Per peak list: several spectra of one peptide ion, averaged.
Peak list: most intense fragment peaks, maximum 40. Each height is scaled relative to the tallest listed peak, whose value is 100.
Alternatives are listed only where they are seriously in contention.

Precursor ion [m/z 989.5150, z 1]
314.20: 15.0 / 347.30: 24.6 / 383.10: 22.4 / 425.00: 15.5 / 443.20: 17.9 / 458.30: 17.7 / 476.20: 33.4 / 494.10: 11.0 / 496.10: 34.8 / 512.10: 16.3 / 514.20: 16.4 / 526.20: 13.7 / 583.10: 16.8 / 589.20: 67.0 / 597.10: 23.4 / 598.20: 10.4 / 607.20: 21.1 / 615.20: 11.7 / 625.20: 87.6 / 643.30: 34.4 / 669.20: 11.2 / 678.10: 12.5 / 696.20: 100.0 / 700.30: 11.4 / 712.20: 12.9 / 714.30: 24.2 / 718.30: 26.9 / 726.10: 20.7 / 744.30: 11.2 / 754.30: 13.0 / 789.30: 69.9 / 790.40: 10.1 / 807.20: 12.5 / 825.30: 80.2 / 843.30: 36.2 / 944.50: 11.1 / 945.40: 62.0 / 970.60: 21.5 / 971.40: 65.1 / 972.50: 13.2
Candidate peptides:
- TVAELEAEK (high, 99%)
Elemental formula: C42H72N10O17; Explained intensity: 64%
Interpreted peaks: 476.20 = y4; 589.20 = y5 +L; 718.30 = y6 +E; 789.30 = y7 +A; 514.20 = b5; 643.30 = b6 +E; 714.30 = b7 +A; 843.30 = b8 +E; 700.30 = y6-H2O; 383.10 = b4-H2O; 496.10 = b5-H2O; 625.20 = b6-H2O; 696.20 = b7-H2O; 825.30 = b8-H2O; 615.20 = a6; 971.40 = precursor-H2O; 790.40 = y7 isotope

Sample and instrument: Organism: Rattus norvegicus. Fragmented using CID. Fragment tolerance: 0.5 m/z.